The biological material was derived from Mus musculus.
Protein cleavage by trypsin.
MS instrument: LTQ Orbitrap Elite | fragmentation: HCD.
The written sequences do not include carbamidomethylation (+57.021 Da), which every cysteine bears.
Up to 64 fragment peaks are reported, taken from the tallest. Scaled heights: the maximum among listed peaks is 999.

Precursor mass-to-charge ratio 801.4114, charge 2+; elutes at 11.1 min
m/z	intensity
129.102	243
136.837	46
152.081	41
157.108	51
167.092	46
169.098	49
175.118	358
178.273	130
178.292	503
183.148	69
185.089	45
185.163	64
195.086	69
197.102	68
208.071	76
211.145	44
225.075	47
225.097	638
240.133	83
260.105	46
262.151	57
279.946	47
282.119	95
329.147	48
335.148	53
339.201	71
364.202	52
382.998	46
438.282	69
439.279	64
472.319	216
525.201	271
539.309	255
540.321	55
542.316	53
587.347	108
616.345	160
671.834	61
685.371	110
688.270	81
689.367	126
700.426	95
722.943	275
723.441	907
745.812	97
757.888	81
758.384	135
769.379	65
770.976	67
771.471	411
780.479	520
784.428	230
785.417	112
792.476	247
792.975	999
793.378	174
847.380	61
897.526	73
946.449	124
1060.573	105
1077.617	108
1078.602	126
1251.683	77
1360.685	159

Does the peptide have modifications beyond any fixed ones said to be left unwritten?
None.

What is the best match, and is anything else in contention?
SHGQDYLVGNRLSR - very strong, 99%

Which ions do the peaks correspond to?
- 175.118: y1
- 262.151: y2
- 1077.617: y9
- 539.309: y9++
- 689.367: y12++
- 757.888: y13++
- 225.097: b2
- 282.119: b3
- 525.201: b5
- 688.270: b6
- 157.108: y1-H2O
- 685.371: y6-NH3
- 784.428: y7-NH3
- 897.526: y8-NH3
- 1060.573: y9-NH3
- 1360.685: y12-NH3
- 197.102: a2
- 758.384: y13++ isotope